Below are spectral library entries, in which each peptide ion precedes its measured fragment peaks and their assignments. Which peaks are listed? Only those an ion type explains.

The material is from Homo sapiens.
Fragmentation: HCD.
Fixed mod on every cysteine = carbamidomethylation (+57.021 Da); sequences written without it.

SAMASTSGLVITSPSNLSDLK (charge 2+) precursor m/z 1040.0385
```text
129.103  10 (y1-H2O),
130.087  10 (y1-NH3),
147.113  19 (y1),
159.077  10 (b2),
175.091  8 (internal AM-CO),
203.085  7 (internal AM),
260.197  42 (y2),
272.106  10 (b3-H2O),
290.118  44 (b3),
299.135  19 (internal PSN),
343.142  10 (b4-H2O),
361.154  19 (b4),
375.223  6 (y3),
412.220  10 (internal PSNL),
430.178  8 (b5-H2O),
462.255  35 (y4),
575.346  10 (y5),
614.284  20 (internal PSNLSD),
689.385  11 (y6),
776.416  8 (y7),
788.362  29 (b9-H2O),
806.380  8 (b9),
873.468  96 (y8),
887.431  11 (b10-H2O),
905.447  7 (b10),
942.500  8 (y9-H2O),
960.502  88 (y9),
1061.546  100 (y10),
1174.630  71 (y11),
1273.705  40 (y12),
1530.863  9 (y15)
```
How sure: 99%

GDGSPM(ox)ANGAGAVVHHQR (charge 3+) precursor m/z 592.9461
```text
110.072  7 (imm(H)),
145.061  8 (a2),
173.056  36 (b2),
175.119  11 (y1),
230.078  10 (b3),
245.096  36 (internal PM(ox)),
289.151  25 (y4^2),
299.099  22 (b4-H2O),
303.178  22 (y2),
316.134  11 (internal PM(ox)A),
317.109  9 (b4),
440.237  54 (y3),
452.248  7 (y8^2),
516.280  28 (y10^2),
573.301  22 (y11^2),
577.296  64 (y4),
608.822  52 (y12^2),
676.361  53 (y5),
682.337  14 (y13^2),
698.865  57 (y14-CH4SO^2),
730.865  100 (y14^2),
775.439  13 (y6),
903.494  33 (y8),
1216.630  12 (y12)
```
How sure: 99%

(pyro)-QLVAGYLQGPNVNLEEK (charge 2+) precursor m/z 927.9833
```text
101.071  12 (imm(Q)),
129.103  16 (y1-H2O),
130.086  11 (y1-NH3),
136.076  28 (imm(Y)),
147.113  21 (y1),
193.098  4 (internal GY-CO),
197.129  9 (a2),
207.113  4 (b2-H2O),
212.103  4 (internal PN),
221.092  4 (internal GY),
228.134  4 (internal NL),
242.150  7 (internal LQ),
276.155  4 (y2),
292.129  13 (internal AGY),
296.197  9 (a3),
324.192  27 (b3),
377.219  5 (b4-H2O),
387.188  4 (y3-H2O),
395.229  32 (b4),
424.256  11 (a5),
452.251  100 (b5),
587.320  16 (a6),
615.315  24 (b6),
632.325  27 (y5),
728.399  4 (b7),
731.397  7 (y6),
913.478  8 (b9),
942.489  25 (y8),
982.478  4 (y9-NH3),
999.515  77 (y9),
1110.546  28 (y10-NH3),
1127.577  13 (y10),
1240.652  24 (y11)
```
How sure: 99%

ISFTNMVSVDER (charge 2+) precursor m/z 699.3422
```text
120.082  41 (imm(F)),
173.129  17 (a2),
175.119  8 (y1),
201.124  26 (b2),
304.163  44 (y2),
330.182  23 (b3-H2O),
419.191  10 (y3),
449.239  8 (b4),
518.256  17 (y4),
590.768  7 (y10-NH3^2),
599.282  23 (y10^2),
605.292  100 (y5),
677.303  9 (b6-NH3),
690.340  25 (p-H2O^2),
694.330  27 (b6),
704.360  85 (y6),
835.398  41 (y7),
949.445  53 (y8),
1050.495  55 (y9),
1197.561  26 (y10),
1284.596  25 (y11)
```
How sure: 99%